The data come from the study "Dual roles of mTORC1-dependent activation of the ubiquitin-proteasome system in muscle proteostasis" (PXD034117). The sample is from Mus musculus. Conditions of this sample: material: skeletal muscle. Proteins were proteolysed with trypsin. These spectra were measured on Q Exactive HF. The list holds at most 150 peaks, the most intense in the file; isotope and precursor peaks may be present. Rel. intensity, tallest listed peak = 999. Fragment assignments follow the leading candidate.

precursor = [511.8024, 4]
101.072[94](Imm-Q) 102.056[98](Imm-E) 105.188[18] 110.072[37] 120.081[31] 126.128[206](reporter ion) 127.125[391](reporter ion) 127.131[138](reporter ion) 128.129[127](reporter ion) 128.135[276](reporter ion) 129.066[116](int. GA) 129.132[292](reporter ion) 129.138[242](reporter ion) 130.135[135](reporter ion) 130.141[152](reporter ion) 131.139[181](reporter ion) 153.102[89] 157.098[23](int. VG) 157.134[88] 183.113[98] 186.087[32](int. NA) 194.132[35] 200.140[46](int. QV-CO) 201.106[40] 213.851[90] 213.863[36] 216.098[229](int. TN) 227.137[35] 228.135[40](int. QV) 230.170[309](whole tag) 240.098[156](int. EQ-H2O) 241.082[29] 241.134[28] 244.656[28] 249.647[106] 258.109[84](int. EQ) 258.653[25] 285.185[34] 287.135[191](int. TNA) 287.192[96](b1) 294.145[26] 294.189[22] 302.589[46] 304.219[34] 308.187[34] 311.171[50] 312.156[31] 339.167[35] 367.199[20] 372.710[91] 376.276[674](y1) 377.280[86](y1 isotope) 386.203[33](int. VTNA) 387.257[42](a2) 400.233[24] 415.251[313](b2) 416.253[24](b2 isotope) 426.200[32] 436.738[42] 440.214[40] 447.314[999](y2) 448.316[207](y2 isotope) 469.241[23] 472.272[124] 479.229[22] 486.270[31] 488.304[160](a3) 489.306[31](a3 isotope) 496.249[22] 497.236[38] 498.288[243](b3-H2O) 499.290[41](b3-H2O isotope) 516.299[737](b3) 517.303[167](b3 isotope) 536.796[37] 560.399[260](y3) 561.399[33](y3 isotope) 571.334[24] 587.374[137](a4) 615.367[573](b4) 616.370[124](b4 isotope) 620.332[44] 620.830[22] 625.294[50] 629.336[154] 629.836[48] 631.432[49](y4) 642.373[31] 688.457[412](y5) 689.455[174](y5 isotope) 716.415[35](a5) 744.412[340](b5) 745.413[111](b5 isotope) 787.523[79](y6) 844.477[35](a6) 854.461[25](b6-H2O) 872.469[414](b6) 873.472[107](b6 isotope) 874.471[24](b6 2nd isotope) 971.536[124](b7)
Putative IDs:
#1 (+229.16)-GQTVEQVTNAVGALAK(+229.16) [0.99]
Theoretical neutral mass: 2043.1730 Da
Taxon: Mus musculus
Neutral mass: 2043.180 Da
Stretches of unproven order: T8-A10